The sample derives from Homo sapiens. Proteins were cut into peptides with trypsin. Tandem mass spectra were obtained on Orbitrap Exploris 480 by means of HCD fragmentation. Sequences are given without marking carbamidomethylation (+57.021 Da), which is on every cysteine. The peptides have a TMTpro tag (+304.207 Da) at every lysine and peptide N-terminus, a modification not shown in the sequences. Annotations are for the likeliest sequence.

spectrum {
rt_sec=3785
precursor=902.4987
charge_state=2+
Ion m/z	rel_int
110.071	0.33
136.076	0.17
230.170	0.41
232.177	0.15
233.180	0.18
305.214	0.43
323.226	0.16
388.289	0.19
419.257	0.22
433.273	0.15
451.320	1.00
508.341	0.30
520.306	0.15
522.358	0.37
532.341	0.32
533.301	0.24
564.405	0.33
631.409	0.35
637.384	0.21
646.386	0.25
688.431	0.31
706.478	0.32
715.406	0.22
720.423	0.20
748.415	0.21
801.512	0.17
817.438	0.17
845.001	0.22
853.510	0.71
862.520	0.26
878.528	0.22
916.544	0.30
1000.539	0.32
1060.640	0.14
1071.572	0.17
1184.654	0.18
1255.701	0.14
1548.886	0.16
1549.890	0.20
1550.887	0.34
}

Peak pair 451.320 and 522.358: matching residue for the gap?
The residue matching the gap of 71.038 is alanine (A), residue mass 71.037.

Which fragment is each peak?
* 305.214 = whole tag
* 419.257 = b1
* 451.320 = y1
* 522.358 = y2
* 533.301 = b2
* 646.386 = b3
* 706.478 = y4
* 715.406 = b4-H3PO4
* 853.510 = prec-H3PO4 2+
* 878.528 = y6
* 1000.539 = b7-H3PO4
* 1060.640 = y8-H3PO4
* 1071.572 = b8-H3PO4
* 1184.654 = b9-H3PO4
* 1255.701 = b10-H3PO4

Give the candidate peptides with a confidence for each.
{"NNLS(ph)LGDALAK": 0.99}

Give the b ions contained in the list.
b1, b2 and b3.

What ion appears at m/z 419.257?
The peak at m/z 419.257 belongs to b1, i.e. the first residue (N), charge 1+.